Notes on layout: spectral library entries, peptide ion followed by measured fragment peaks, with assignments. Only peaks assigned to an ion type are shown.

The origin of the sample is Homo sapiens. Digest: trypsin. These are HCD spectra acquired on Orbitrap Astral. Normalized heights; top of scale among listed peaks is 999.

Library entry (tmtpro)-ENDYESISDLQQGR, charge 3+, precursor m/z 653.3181
136.075 999 immonium Y
173.129 111 internal SI-CO
175.118 153 y1
201.123 79 internal SI
305.212 63 tag ion
360.204 124 y3
434.256 129 b1
488.257 100 y4
493.253 75 y9-H2O 2+
548.298 75 b2
601.340 355 y5
663.327 837 b3
716.367 129 y6
803.397 800 y7
826.384 121 b4
955.440 72 b5
1003.521 330 y9
1042.474 85 b6
Probability: 0.99

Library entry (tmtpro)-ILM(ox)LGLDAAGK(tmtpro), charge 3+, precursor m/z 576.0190
226.163 369 y1 2+
418.296 930 b1
451.317 210 y1
508.344 757 y2
531.382 707 b2
579.378 451 y3
650.410 309 y4
678.415 999 b3
747.436 315 y5-H2O
848.522 546 b5
1076.633 300 b7
Probability: 0.99

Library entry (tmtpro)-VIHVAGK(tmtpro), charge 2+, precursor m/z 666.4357
110.070 276 immonium H
376.289 296 a1
404.284 999 b1
451.318 195 y1
508.339 154 y2
517.370 762 b2
579.381 411 y3
654.431 929 b3
678.443 194 y4
753.499 411 b4
815.508 525 y5
824.528 114 b5
881.555 90 b6
928.591 268 y6
Probability: 0.99

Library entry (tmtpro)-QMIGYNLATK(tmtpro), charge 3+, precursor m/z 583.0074
136.076 967 immonium Y
305.213 278 tag ion
335.134 267 internal GYN
433.271 355 b1
451.320 622 y1
534.359 224 y2-H2O
552.366 999 y2
564.313 381 b2
605.395 402 y3-H2O
623.409 776 y3
677.401 774 b3
734.420 819 b4
736.490 254 y4
897.481 195 b5
1011.523 346 b6
Probability: 0.99